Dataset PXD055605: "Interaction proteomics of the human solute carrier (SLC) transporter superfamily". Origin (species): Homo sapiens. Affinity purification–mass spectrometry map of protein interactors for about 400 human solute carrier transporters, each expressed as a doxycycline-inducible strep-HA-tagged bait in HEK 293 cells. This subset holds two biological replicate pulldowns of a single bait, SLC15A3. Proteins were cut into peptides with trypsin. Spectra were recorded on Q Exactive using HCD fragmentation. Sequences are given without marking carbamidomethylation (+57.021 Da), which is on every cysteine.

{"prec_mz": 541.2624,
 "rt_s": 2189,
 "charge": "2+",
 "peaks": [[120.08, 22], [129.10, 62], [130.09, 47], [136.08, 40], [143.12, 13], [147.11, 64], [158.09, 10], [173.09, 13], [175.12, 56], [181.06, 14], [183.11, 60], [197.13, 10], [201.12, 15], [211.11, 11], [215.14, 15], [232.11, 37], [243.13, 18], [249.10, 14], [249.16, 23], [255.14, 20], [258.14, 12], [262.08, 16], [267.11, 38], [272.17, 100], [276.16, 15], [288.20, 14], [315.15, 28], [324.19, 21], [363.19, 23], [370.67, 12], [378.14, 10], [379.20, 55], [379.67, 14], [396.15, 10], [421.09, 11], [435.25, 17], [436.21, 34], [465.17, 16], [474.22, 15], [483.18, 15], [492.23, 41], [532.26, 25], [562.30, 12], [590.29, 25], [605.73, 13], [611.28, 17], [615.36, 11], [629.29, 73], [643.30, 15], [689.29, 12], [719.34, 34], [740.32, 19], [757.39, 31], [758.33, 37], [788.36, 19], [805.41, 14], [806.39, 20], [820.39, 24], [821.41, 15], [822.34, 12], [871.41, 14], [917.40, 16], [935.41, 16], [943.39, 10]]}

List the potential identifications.
[Gln->pyro-Glu]-QVLEHESEK
Estimated confidence: 99%

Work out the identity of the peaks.
147.11 y1, 276.16 y2, 363.19 y3, 492.23 y4, 629.29 y5, 315.15 y5^2+, 758.33 y6, 379.67 y6^2+, 871.41 y7, 436.21 y7^2+, 211.11 b2, 324.19 b3, 590.29 b5, 719.34 b6, 935.41 b8, 129.10 y1-H2O, 130.09 y1-NH3, 258.14 y2-H2O, 474.22 y4-H2O, 611.28 y5-H2O, 740.32 y6-H2O, 370.67 y6-H2O^2+, 788.36 b7-H2O, 917.40 b8-H2O, 183.11 a2, 562.30 a5, 532.26 precursor-H2O^2+, 215.14 internal-LE-CO, 243.13 internal-LE, 249.10 internal-EH-H2O, 267.11 internal-EH, 378.14 internal-EHE-H2O, 396.15 internal-EHE, 483.18 internal-EHES

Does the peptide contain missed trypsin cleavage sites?
Count: 0.

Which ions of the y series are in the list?
y1, y2, y3, y4, y5, y6 and y7.